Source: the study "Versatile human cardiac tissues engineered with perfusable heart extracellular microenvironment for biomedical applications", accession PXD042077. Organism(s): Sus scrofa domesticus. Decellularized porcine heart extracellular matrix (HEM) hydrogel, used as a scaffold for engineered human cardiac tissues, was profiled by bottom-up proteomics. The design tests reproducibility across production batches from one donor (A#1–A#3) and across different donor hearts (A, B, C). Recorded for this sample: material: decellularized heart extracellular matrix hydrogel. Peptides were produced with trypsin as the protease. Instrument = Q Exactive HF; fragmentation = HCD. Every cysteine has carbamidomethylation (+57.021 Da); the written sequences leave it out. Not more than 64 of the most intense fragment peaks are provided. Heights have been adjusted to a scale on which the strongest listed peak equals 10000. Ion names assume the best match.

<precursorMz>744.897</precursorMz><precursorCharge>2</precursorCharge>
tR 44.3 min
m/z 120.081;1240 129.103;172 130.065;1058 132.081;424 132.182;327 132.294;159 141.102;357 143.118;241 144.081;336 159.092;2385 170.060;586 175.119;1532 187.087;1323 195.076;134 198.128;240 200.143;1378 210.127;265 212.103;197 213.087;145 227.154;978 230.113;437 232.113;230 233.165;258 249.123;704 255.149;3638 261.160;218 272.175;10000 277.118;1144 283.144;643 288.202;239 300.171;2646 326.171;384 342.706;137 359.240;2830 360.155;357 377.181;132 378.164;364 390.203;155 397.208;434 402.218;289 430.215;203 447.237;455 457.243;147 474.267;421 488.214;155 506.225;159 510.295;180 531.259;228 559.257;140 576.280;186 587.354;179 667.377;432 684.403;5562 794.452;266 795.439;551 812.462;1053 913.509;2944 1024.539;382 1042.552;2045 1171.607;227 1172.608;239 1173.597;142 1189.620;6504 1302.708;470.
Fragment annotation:
175.12,y_1
288.20,y_2
359.24,y_3
474.27,y_4
587.35,y_5
684.40,y_6
342.71,y_6^2
812.46,y_7
913.51,y_8
1042.55,y_9
1189.62,y_10
1302.71,y_11
300.17,b_2
447.24,b_3
576.28,b_4
457.24,y_4-17
667.38,y_6-17
794.45,y_7-18
795.44,y_7-17
1024.54,y_9-18
1171.61,y_10-18
272.18,a_2
212.10,internal TQ-18
230.11,internal TQ
233.17,internal IF-28
249.12,internal FE-28
261.16,internal IF
277.12,internal FE
326.17,internal PLD
360.16,internal FET-18
378.16,internal FET
390.20,internal IFE
397.21,internal PLDA
506.23,internal FETQ
510.30,internal PLDAI
120.08,imm. F
159.09,imm. W
1172.61,y_10-18 isotope
Candidate peptides:
- WIFETQPLDAIR (confidence 0.99)
Modifications: none
Calculated monoisotopic mass: 1487.7773 Da
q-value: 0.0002
Precursor neutral mass: 1487.779 Da
Order taken from the database: none